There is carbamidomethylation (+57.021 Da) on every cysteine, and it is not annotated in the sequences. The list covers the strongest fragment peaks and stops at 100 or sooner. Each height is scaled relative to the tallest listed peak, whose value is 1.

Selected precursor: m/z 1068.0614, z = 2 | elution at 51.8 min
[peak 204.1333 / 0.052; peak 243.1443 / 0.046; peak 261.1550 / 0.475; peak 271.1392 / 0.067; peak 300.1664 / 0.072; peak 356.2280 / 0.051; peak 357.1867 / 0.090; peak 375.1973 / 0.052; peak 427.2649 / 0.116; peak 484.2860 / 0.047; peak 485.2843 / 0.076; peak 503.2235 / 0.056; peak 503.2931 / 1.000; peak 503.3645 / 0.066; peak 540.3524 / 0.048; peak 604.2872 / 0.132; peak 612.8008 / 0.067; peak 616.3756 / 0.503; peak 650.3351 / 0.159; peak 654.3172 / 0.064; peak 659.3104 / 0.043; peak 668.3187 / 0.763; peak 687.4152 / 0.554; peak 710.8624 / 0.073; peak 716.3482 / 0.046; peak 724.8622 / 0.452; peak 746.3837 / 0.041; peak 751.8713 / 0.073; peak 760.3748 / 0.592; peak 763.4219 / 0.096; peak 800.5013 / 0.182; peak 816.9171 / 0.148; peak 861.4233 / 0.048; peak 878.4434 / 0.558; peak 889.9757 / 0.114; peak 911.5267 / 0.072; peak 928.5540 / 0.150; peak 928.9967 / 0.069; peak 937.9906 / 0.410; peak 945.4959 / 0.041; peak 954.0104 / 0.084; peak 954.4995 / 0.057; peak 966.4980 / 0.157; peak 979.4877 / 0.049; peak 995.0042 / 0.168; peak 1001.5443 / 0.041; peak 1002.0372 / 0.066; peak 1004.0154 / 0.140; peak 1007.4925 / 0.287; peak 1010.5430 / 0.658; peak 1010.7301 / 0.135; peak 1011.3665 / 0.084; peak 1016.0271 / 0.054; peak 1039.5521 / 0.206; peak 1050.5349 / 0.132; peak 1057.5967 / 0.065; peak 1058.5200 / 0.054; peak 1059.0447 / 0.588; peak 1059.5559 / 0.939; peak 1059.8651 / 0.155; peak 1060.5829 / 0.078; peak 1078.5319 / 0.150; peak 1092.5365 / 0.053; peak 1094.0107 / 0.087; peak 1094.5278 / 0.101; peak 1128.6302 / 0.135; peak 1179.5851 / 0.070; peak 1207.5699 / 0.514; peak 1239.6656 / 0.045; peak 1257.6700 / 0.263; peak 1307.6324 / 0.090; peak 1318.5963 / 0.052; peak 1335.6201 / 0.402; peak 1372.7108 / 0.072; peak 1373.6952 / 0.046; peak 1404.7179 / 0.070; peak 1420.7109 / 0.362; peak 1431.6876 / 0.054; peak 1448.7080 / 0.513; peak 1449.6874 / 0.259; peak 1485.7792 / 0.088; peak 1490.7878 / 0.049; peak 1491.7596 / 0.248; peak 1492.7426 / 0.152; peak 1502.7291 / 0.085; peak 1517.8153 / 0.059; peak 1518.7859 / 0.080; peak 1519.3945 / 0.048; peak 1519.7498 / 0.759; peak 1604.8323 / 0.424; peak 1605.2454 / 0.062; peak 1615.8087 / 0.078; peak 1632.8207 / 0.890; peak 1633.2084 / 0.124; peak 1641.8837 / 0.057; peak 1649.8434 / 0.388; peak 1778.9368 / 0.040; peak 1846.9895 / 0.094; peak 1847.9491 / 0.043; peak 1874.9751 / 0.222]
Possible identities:
* DLQHRLDEAEQLALK[GG]GGK: tentative
* DLQHRLDEAEQIALK[GG]GGK: tentative
The I/L forms fit the peaks equally well.
Assignments for the first candidate: 204.1333 -> y_2; 261.1550 -> y_3; 503.2931 -> y_4; 616.3756 -> y_5; 687.4152 -> y_6; 800.5013 -> y_7; 928.5540 -> y_8; 1057.5967 -> y_9; 1128.6302 -> y_10; 1257.6700 -> y_11; 1372.7108 -> y_12; 1485.7792 -> y_13; 1641.8837 -> y_14; 1778.9368 -> y_15; 889.9757 -> y_15(2+); 954.0104 -> y_16(2+); 1010.5430 -> y_17(2+); 650.3351 -> b_5; 763.4219 -> b_6; 878.4434 -> b_7; 1007.4925 -> b_8; 1078.5319 -> b_9; 1207.5699 -> b_10; 604.2872 -> b_10(2+); 1335.6201 -> b_11; 668.3187 -> b_11(2+); 1448.7080 -> b_12; 724.8622 -> b_12(2+); 1519.7498 -> b_13; 760.3748 -> b_13(2+); 1632.8207 -> b_14; 816.9171 -> b_14(2+); 1874.9751 -> b_15; 937.9906 -> b_15(2+); 966.4980 -> b_16(2+); 995.0042 -> b_17(2+); 243.1443 -> y_3-H2O; 485.2843 -> y_4-H2O; 911.5267 -> y_8-NH3; 1239.6656 -> y_11-H2O; 945.4959 -> y_16-NH3(2+); 1001.5443 -> y_17-H2O(2+); 1002.0372 -> y_17-NH3(2+); 746.3837 -> b_6-NH3; 861.4233 -> b_7-NH3; 1318.5963 -> b_11-NH3; 659.3104 -> b_11-H2O(2+); 1431.6876 -> b_12-NH3; 716.3482 -> b_12-NH3(2+); 1502.7291 -> b_13-NH3; 751.8713 -> b_13-NH3(2+); 1615.8087 -> b_14-NH3; 928.9967 -> b_15-H2O(2+); 979.4877 -> a_8; 1050.5349 -> a_9; 1307.6324 -> a_11; 1420.7109 -> a_12; 1491.7596 -> a_13; 1604.8323 -> a_14; 1059.0447 -> precursor-H2O(2+); 1059.5559 -> precursor-NH3(2+); 300.1664 -> internal-K[GG]G; 356.2280 -> internal-LK[GG]; 357.1867 -> internal-K[GG]GG; 427.2649 -> internal-ALK[GG]; 484.2860 -> internal-ALK[GG]G; 540.3524 -> internal-LALK[GG]

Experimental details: Material from Mus musculus was analysed. Experimental condition: material: tibialis anterior muscle (pooled); extract: diGly (K-ε-GG) ubiquitin remnant peptide enrichment. Proteins were subjected to digestion with trypsin. Precursors were fragmented using HCD; instrument: Orbitrap Fusion Lumos.